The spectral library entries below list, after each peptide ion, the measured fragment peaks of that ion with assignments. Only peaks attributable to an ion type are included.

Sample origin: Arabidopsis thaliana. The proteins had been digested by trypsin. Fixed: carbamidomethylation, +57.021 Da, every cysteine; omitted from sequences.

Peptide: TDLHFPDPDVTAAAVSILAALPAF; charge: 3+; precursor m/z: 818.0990
166.09 [11] (y1)
169.10 [60] (internal PA)
173.09 [15] (internal TA)
173.13 [8] (internal VT-CO)
183.11 [9] (internal VT-H2O)
185.13 [10] (internal LA)
201.12 [12] (internal VT)
211.14 [7] (internal LP)
213.09 [30] (internal PD)
237.12 [16] (y2)
244.13 [13] (internal TAA)
256.17 [13] (internal LAA)
312.16 [10] (b3-H2O)
315.17 [7] (internal TAAA)
328.11 [8] (internal DPD)
334.18 [100] (y3)
447.26 [8] (y4)
467.23 [10] (b4)
519.73 [13] (b9++)
569.26 [17] (b10++)
610.78 [33] (b11-H2O++)
614.29 [31] (b5)
619.79 [18] (b11++)
646.30 [32] (b12-H2O++)
655.30 [21] (b12++)
681.82 [14] (b13-H2O++)
690.82 [36] (b13++)
726.34 [34] (b14++)
810.39 [26] (b16-H2O++)
826.37 [21] (b7)
866.93 [7] (b17-H2O++)
1038.45 [21] (b9)
1119.51 [7] (b10-H2O)
1137.52 [14] (b10)
1220.55 [17] (b11-H2O)
1309.59 [7] (b12)
1451.67 [7] (b14)
Reliability: 99%

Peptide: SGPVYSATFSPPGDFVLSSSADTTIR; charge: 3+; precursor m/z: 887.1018
173.13 [12] (internal LS-CO)
175.12 [38] (y1)
201.12 [12] (internal LS)
213.16 [9] (internal VL)
219.15 [26] (internal FV-CO)
242.11 [11] (b3)
247.14 [20] (internal FV)
313.19 [13] (a4)
341.18 [13] (b4)
367.16 [31] (internal PPGD)
486.23 [12] (b5-H2O)
490.30 [28] (y4)
504.25 [20] (b5)
514.22 [11] (internal PPGDF)
605.32 [10] (y5)
613.30 [15] (internal PPGDFV)
676.36 [27] (y6)
763.39 [57] (y7)
831.92 [42] (y16++)
850.42 [57] (y8)
892.42 [20] (b9-H2O)
910.43 [15] (b9)
937.45 [100] (y9)
979.45 [13] (b10-H2O)
997.47 [19] (b10)
1050.54 [79] (y10)
1149.59 [10] (y11)
1510.70 [11] (b15)
Reliability: 99%